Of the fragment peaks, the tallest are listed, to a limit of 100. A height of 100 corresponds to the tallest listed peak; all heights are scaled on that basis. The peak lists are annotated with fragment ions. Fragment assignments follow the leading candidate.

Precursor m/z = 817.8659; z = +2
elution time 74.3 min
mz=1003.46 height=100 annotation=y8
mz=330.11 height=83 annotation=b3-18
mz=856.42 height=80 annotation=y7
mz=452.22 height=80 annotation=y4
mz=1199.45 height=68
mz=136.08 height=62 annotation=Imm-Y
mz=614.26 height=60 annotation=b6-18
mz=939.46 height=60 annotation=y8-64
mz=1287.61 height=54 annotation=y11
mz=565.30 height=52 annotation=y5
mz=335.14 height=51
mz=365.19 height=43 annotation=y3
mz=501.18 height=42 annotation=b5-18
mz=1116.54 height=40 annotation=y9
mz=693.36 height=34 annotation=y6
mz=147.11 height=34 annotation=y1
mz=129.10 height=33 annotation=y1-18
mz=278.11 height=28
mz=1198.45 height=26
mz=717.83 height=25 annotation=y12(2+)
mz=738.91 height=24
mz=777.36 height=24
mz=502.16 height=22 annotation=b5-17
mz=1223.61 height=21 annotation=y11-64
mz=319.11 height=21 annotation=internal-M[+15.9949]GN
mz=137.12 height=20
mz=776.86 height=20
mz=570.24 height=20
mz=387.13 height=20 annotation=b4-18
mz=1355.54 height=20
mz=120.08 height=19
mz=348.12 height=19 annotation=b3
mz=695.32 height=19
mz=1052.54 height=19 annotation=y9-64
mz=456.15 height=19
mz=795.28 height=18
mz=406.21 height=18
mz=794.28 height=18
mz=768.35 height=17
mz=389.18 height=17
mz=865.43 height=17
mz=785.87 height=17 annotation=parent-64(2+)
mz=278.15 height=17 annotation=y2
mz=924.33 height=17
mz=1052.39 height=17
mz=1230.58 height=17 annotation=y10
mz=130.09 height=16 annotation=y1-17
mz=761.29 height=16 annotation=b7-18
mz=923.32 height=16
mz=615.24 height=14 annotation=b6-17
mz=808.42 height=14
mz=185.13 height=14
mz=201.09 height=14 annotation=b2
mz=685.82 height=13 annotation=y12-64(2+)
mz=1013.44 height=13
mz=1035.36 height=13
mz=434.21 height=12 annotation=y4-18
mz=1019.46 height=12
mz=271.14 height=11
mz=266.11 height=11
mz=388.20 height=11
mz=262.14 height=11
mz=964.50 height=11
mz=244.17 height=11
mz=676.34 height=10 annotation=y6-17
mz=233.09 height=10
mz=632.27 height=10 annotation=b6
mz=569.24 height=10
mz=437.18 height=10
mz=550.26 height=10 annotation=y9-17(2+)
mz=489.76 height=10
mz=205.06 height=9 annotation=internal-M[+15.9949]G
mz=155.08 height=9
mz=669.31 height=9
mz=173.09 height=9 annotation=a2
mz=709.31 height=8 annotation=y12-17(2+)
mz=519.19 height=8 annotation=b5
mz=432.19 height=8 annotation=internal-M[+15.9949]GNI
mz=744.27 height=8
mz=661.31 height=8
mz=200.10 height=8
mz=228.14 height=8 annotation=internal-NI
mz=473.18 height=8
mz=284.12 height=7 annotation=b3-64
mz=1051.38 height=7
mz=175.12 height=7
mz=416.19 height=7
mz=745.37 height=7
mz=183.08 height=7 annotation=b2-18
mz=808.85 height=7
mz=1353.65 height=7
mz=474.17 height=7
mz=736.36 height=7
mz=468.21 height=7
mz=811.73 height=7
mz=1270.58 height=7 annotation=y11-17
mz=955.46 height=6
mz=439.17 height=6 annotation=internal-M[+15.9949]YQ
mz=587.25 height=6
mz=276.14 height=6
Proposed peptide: EAM[+15.9949]GNIM[+15.9949]YQLSSMK (confident, 99%)
Elemental formula: C67H111N17O24S3
Mass error: +1.4 ppm
Explained intensity: 60%
Bonds covered: 12 of 13
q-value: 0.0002
Source protein: V-type proton ATPase catalytic subunit A isoform 2 (Vha68-2, Q27331)
Residues: 569-582
Organism: Drosophila melanogaster
Stretches of unproven order: E1-A2

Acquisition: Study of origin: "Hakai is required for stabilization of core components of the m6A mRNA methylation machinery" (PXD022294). Sample from Drosophila melanogaster. Sample conditions: strain: S2R+; material: cells; silac mix: Hakai knockdown (heavy) vs lacZ control knockdown (light), forward. Proteolysis: trypsin. Data were collected with HCD fragmentation on Q Exactive Plus.